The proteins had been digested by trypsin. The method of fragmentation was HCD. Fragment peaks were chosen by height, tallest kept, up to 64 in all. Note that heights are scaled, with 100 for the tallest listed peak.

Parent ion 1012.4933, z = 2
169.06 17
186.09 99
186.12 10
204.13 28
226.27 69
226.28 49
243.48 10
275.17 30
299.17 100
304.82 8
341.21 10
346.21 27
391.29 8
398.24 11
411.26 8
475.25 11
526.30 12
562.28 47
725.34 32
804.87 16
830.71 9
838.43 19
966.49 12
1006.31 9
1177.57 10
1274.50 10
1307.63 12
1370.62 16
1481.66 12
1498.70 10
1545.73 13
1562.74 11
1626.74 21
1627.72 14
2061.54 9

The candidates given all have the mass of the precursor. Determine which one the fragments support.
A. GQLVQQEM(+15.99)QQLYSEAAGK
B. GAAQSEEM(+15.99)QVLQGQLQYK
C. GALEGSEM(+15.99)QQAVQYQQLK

The answer is A. Matched b and y ion counts: 14 for A, 0 for B and 0 for C.

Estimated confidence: secure, 99%
Interpreted peaks:
* 169.06 = b2-NH3
* 186.09 = b2
* 186.12 = y2-H2O
* 204.13 = y2
* 275.17 = y3
* 299.17 = b3
* 346.21 = y4
* 398.24 = b4
* 475.25 = y5
* 526.30 = b5
* 562.28 = y6
* 725.34 = y7
* 804.87 = y14-H2O 2+
* 838.43 = y8
* 966.49 = y9
* 1370.62 = y12
* 1481.66 = y13-NH3
* 1562.74 = y14-CH4SO
* 1626.74 = y14